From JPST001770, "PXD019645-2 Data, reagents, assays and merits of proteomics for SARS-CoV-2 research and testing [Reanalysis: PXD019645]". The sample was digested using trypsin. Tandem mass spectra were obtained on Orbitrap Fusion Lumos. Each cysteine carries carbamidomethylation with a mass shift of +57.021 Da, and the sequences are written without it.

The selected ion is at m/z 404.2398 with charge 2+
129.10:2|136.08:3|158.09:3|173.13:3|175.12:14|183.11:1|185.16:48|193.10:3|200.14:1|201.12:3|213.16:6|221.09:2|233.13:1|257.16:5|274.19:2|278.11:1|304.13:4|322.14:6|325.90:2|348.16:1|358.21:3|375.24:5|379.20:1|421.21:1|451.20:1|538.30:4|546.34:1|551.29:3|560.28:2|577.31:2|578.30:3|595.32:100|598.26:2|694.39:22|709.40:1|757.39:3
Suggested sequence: LVGYTVR (prob. 99%)
Mods: none | Chemical formula: C37H62N10O10 | Cleavages seen: 6 of 6 | Precursor neutral mass: 806.465 Da | Residues whose order the peaks leave open: none
Fragment annotation:
595.32: y5
185.16: a2
694.39: y6
175.12: y1
322.14: internal GYT
213.16: b2
375.24: y3
257.16: y2-NH3
538.30: y4
304.13: internal GYT-H2O
358.21: y3-NH3
193.10: internal GY-CO
201.12: internal TV
578.30: y5-NH3
173.13: internal TV-CO
136.08: Y immonium
158.09: y1-NH3
274.19: y2
221.09: internal GY
577.31: y5-H2O
183.11: internal TV-H2O
421.21: internal VGYT